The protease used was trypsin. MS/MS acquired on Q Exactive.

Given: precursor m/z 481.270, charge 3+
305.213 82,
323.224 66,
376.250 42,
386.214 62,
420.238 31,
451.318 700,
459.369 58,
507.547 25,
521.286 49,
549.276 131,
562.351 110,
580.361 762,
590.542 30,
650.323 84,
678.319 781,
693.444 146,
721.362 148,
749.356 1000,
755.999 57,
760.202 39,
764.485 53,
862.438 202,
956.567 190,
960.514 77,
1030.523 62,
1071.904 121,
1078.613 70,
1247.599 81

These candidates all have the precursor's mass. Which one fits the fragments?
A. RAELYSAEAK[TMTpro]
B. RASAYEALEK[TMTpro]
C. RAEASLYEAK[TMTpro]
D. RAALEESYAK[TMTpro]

Answer B: RASAYEALEK[TMTpro]. Count of matched b and y ions: 1 for A, 9 for B, 1 for C and 2 for D.

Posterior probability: 99%
Matched peaks: 749.356 (b(7)); 678.319 (b(6)); 580.361 (y(2)); 451.318 (y(1)); 862.438 (b(8)); 721.362 (a(7)); 693.444 (y(3)); 549.276 (b(5)); 562.351 (y(2)-H2O); 650.323 (a(6)); 305.213 (cleaved tag); 386.214 (b(4)); 764.485 (y(4))